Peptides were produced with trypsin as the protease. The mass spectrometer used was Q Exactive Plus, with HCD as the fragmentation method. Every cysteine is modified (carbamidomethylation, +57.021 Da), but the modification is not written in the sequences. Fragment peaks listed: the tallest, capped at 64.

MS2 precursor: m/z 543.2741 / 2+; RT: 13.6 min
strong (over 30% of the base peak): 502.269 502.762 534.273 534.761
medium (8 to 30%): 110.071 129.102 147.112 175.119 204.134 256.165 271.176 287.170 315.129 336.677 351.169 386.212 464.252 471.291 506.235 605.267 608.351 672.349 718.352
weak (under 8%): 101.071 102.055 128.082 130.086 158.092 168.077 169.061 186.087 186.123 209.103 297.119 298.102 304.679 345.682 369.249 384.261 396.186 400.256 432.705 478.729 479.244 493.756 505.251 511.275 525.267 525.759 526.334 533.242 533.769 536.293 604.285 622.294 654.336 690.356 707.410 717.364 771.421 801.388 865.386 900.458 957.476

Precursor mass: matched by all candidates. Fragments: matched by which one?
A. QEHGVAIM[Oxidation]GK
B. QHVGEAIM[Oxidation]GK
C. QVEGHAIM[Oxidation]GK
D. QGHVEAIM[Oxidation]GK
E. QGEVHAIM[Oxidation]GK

E fits best. The counts of b and y ions that match are 7 for A, 7 for B, 9 for C, 9 for D and 14 for E.

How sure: 99%
Peak annotations: 534.761 = precursor-NH3^2, 672.349 = y(6), 204.134 = y(2), 351.169 = y(3), 336.677 = y(6)^2, 129.102 = y(1)-H2O, 605.267 = b(6)-NH3, 110.071 = H immonium, 315.129 = b(3), 147.112 = y(1), 471.291 = y(5)-CH4SO, 464.252 = y(4), 718.352 = b(7)-NH3, 287.170 = y(3)-CH4SO, 608.351 = y(6)-CH4SO, 386.212 = y(7)^2, 479.244 = y(9)^2, 186.123 = y(2)-H2O, 186.087 = b(2), 298.102 = b(3)-NH3, 771.421 = y(7), 400.256 = y(4)-CH4SO, 396.186 = b(4)-H2O, 130.086 = y(1)-NH3, 604.285 = b(6)-H2O, 297.119 = b(3)-H2O, 304.679 = y(6)-CH4SO^2, 865.386 = b(8)-NH3, 717.364 = b(7)-H2O, 533.242 = b(5)-H2O, 168.077 = b(2)-H2O, 101.071 = a(1), 432.705 = b(8)-H2O^2, 900.458 = y(8), 957.476 = y(9), 511.275 = precursor-CH4SO^2, 102.055 = E immonium, 158.092 = a(2), 622.294 = b(6), 209.103 = internal HA, 169.061 = b(2)-NH3